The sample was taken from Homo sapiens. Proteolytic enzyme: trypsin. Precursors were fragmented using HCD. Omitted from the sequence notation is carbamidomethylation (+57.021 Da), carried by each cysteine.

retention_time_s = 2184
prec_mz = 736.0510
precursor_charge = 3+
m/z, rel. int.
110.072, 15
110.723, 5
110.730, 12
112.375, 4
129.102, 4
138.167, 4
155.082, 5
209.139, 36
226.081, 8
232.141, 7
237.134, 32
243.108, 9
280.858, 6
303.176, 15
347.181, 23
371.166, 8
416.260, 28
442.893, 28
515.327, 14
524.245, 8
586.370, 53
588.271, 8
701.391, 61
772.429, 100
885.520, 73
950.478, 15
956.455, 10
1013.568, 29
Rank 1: HVQKQEAENQQLADAVLAGR at M+1, strong
Calculated mass: 2204.1298 Da; Share of listed intensity explained: 84%; Cleavages seen: 10 of 19; From protein: Polyamine-modulated factor 1 (PMF1, Q6P1K2); Position in protein: 151-170; Protein's organism: Homo sapiens; Order taken from the database: H1-V2, Q3-Q10, G19-R20
Fragment ions:
772.43  y_8
885.52  y_9
701.39  y_7
586.37  y_6
209.14  a_2
237.13  b_2
1013.57  y_10
416.26  y_4
347.18  b_3-H2O
303.18  y_3
110.07  immonium H
515.33  y_5
243.11  internal-NQ
524.25  b_9-NH3++
588.27  b_10-NH3++
371.17  internal-NQQ
232.14  y_2